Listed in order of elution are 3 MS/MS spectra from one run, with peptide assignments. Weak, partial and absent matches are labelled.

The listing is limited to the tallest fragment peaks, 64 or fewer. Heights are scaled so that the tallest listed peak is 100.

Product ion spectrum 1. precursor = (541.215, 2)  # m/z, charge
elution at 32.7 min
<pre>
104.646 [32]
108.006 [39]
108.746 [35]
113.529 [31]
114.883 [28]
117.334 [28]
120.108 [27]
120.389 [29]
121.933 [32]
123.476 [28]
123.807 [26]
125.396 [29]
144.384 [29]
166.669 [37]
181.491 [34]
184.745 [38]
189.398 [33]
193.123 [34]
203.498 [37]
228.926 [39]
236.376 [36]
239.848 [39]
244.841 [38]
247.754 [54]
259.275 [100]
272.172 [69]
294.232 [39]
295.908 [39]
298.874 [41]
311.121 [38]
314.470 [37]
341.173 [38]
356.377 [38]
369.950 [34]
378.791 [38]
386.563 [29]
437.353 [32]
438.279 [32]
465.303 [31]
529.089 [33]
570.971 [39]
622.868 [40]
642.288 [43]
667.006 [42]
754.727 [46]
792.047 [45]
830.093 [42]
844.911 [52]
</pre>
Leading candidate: no reliable match

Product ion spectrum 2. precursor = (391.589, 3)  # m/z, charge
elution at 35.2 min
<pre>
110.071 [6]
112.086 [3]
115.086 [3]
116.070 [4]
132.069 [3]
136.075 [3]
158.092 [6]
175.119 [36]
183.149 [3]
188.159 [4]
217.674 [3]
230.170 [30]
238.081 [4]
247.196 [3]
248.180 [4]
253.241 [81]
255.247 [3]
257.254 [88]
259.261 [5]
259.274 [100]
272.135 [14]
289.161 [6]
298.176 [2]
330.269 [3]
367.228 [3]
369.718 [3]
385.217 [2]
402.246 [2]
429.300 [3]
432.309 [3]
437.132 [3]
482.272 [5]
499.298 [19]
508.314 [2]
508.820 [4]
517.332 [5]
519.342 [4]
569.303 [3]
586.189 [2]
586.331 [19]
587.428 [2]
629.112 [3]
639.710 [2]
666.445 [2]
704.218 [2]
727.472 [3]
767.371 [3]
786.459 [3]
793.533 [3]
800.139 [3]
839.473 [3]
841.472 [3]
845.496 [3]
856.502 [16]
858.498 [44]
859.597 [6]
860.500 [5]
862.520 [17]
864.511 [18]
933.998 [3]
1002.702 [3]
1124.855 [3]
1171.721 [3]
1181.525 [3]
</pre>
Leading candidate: none found

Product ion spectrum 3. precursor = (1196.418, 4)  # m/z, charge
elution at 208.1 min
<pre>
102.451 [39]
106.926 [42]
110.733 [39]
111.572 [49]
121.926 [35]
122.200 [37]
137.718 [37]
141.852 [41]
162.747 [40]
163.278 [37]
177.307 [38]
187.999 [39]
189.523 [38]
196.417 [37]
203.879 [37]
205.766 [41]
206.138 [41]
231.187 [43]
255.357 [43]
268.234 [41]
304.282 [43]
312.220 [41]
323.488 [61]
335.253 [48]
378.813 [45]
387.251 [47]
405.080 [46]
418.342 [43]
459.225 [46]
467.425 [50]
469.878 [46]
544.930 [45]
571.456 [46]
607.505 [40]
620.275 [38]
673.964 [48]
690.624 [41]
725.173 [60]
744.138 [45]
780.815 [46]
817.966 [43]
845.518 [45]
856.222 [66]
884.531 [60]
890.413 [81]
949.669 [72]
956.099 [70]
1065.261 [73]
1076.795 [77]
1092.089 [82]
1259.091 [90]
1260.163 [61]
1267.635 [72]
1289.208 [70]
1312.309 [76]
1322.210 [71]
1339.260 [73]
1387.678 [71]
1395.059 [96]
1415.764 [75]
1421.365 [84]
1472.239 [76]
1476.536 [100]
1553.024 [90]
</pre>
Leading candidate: none found

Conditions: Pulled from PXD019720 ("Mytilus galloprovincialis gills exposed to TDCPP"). Taxon: Mytilus galloprovincialis. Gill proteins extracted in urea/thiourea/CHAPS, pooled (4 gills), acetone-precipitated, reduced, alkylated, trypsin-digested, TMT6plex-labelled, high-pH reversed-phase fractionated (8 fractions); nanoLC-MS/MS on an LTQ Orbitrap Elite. Conditions of this sample: run type: fraction series; material: gills; mixed conditions: control, solvent control (acetone) and TDCPP 10 µg/L at 7 and 28 days; extract: high pH reversed-phase peptide fraction; fraction: fraction 8. Cleavage enzyme: trypsin. The instrument was LTQ Orbitrap Elite.